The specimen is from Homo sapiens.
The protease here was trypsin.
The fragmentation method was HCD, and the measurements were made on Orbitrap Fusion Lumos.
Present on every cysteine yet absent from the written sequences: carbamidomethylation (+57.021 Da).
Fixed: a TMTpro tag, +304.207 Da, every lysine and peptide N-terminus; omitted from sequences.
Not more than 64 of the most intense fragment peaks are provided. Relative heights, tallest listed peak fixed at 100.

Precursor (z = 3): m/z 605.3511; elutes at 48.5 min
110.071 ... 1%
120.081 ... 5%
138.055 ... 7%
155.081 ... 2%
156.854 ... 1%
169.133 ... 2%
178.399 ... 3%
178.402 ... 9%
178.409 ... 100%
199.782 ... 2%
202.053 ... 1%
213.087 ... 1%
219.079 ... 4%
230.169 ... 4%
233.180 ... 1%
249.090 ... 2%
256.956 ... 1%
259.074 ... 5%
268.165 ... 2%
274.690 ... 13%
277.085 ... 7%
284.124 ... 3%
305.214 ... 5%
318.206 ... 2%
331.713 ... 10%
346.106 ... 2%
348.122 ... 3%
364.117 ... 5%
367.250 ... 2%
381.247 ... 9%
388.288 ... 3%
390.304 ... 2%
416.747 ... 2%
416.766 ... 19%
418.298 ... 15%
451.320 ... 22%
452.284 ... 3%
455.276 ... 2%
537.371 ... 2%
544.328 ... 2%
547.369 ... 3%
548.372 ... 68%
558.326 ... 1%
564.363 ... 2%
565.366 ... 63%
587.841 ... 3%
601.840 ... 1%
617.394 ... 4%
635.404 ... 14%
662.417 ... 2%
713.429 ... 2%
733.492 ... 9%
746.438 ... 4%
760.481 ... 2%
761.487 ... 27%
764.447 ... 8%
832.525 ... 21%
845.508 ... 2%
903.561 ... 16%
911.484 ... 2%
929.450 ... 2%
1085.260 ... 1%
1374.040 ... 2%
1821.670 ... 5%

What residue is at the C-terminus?
Lysine, K.

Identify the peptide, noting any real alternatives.
LFPVAAM(+15.99)ESPK
Estimated probability: 99%

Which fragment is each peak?
y(1) +K (451.320), y(2) +P (548.372), y(2)^2 (274.690), y(3) +S (635.404), y(3)^2 (318.206), y(4) +E (764.447), y(5) +M(+15.99) (911.484), b(1) +L (418.298), b(2) +F (565.366), b(3) +P (662.417), b(4) +V (761.487), b(5) +A (832.525), b(6) +A (903.561), y(3)-18 (617.394), y(4)-18 (746.438), a(1) (390.304), a(2) (537.371), a(4) (733.492), int(AM(+15.99)) (219.079), int(M(+15.99)E-28) (249.090), int(M(+15.99)E-18) (259.074), int(PVA) (268.165), int(M(+15.99)E) (277.085), int(M(+15.99)ES-18) (346.106), int(AM(+15.99)E) (348.122), int(M(+15.99)ES) (364.117), Imm-F (120.081), cleaved tag (305.214)